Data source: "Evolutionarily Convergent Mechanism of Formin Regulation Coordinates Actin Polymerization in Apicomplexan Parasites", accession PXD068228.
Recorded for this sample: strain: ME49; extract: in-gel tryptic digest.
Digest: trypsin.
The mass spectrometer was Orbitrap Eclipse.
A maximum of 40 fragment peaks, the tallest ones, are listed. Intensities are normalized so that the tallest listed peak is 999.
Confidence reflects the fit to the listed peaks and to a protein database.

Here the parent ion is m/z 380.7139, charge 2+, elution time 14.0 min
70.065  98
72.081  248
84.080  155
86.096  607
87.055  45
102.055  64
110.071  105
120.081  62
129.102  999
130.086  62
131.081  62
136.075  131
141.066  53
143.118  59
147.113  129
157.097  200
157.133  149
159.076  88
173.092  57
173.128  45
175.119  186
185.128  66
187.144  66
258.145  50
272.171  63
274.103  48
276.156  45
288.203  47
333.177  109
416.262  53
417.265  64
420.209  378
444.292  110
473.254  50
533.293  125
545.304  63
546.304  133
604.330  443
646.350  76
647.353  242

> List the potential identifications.
GVAISGEK
Estimated probability: 0.99
Also possible: nothing close

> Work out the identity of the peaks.
72.08 (imm V); 84.08 (imm K-NH3); 86.10 (imm L/I); 102.06 (imm E); 129.10 (a2+); 130.09 (y1-NH3+); 147.11 (y1+); 157.10 (b2+); 157.13 (internal AI-CO); 185.13 (internal AI); 258.15 (y2-H2O+); 274.10 (internal SGE); 276.16 (y2+); 333.18 (y3+); 420.21 (y4+); 533.29 (y5+); 604.33 (y6+)

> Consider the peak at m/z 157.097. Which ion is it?
The annotation at m/z 157.097 is b2+, which stands for the first 2 residues (GV), charge 1+.